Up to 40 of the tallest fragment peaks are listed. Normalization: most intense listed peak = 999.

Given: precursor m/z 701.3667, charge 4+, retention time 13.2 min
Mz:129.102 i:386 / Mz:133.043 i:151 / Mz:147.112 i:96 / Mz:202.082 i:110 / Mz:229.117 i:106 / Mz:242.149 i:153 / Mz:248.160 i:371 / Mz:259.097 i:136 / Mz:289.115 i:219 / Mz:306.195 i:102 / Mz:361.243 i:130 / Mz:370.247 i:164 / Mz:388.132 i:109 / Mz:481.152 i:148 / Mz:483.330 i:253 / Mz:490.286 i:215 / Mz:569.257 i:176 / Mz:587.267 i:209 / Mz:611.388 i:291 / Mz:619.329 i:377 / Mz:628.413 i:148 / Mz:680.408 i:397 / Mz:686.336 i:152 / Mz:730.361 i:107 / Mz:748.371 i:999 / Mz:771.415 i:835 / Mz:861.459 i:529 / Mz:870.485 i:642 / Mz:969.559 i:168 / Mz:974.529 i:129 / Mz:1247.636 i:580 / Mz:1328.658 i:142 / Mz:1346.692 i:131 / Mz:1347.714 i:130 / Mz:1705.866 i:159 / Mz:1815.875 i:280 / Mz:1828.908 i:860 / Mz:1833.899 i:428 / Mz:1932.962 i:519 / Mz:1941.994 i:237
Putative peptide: KLQIQC[+57.0215]VVEDDKVGTDLLEEEITK [99%]
PTMs: carbamidomethylation on C6; Monoisotopic mass: 2801.4368 Da; Error: +0.3 ppm; Share of listed intensity explained: 83%; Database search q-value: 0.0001; Observed mass: 2801.438 Da; Residues the ladder does not order: K1-Q3, E9-D11, G14-D16
Fragment assignments:
mz,ion
129.102,y(1)-H2O
133.043,Imm-C(cam)
147.112,y(1)
229.117,internal-VE
242.149,internal-LQ
248.160,y(2)
306.195,b(5) 2+
361.243,y(3)
370.247,b(3)
388.132,internal-EEE
483.330,b(4)
490.286,y(4)
611.388,b(5)
619.329,y(5)
730.361,y(6)-H2O
748.371,y(6)
771.415,b(6)
861.459,y(7)
870.485,b(7)
969.559,b(8)
974.529,y(8)
1247.636,y(11)
1328.658,b(11)
1346.692,y(12)
1815.875,y(16)-H2O
1828.908,b(16)
1833.899,y(16)
1932.962,y(17)
1941.994,b(17)

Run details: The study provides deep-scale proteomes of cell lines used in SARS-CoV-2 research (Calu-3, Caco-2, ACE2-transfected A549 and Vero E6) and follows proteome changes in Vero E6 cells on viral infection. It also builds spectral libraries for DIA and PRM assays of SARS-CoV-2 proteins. Digestion was done with trypsin. For these measurements the instrument was Orbitrap Fusion Lumos.